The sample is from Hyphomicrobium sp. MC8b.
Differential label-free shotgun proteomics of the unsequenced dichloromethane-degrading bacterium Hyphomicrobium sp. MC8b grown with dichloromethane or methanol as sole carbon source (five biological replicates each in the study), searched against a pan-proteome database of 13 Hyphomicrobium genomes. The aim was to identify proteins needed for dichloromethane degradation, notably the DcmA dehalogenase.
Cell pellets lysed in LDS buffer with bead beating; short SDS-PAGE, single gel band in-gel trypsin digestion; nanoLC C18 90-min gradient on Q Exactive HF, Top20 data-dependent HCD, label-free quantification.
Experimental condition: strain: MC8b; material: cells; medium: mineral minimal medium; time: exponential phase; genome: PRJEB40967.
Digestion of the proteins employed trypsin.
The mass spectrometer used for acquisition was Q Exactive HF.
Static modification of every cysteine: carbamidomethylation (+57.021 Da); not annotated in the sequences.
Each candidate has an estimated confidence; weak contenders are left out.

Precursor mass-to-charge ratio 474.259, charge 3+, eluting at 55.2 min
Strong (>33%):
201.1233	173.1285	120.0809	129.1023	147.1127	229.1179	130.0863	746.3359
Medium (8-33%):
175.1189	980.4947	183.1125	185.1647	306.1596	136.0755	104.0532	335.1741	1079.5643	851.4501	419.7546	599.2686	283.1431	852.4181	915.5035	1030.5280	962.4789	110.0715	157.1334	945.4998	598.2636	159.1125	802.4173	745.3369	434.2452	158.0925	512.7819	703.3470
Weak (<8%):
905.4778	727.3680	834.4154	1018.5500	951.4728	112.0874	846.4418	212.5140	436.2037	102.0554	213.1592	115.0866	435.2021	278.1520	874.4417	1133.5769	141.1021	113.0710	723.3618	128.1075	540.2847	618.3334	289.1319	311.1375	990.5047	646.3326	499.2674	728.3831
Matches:
1. LDLVENRFVGMK: weak
2. IDLVENRFVGMK: weak
The I/L forms fit the peaks equally well.
Assignments under the best match: y_1+ 147.1127 | y_2+ 278.1520 | y_3+ 335.1741 | y_4+ 434.2452 | y_7+ 851.4501 | y_8+ 980.4947 | y_9+ 1079.5643 | y_9++ 540.2847 | b_2+ 229.1179 | y_1-H2O+ 129.1023 | y_1-NH3+ 130.0863 | y_8-H2O+ 962.4789 | a_2+ 201.1233 | internal LV-CO 185.1647 | internal LV 213.1592 | internal FVGM 435.2021 | immonium E 102.0554 | immonium M 104.0532 | immonium R-NH3 112.0874 | immonium F 120.0809